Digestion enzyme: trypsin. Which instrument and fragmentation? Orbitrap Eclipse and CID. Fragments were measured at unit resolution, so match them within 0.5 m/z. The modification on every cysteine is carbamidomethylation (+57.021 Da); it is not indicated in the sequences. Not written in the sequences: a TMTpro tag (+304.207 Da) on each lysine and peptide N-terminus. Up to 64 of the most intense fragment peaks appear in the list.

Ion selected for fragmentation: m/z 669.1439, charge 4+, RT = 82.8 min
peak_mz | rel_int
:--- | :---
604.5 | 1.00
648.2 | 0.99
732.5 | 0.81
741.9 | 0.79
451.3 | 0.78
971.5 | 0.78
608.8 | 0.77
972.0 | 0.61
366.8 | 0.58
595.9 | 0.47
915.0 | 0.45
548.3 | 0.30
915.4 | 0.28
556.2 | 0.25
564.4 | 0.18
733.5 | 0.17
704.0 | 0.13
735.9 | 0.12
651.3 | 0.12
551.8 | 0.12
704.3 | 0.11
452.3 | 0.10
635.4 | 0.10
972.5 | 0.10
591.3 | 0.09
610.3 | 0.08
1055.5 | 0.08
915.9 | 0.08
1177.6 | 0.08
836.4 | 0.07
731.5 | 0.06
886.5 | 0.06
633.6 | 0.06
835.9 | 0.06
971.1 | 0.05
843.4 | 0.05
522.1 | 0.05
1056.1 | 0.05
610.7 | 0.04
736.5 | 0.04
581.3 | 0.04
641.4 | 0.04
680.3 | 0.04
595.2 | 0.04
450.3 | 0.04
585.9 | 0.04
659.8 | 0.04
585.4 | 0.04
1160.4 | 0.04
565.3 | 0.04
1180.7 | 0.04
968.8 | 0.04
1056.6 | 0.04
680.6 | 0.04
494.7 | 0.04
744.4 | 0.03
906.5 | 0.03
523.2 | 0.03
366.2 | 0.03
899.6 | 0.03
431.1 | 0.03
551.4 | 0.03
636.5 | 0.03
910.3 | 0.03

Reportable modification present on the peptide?
No modifications to list.

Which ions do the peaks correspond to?
y(4): 732.5
y(1): 451.3
b(17)²⁺: 971.5
y(4)²⁺: 366.8
b(16)²⁺: 915.4
y(2): 564.4
y(4) isotope: 733.5
b(12)²⁺: 735.9
b(8)²⁺: 551.8
y(1) isotope: 452.3
y(3): 635.4
y(2) isotope: 565.3
y(3) isotope: 636.5

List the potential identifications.
AVAYHGTPQGALSITGLPALK
Reliability: 0.99

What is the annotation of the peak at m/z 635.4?
You are looking at y(3) at m/z 635.4, which corresponds to the last 3 residues (ALK), charge 1+.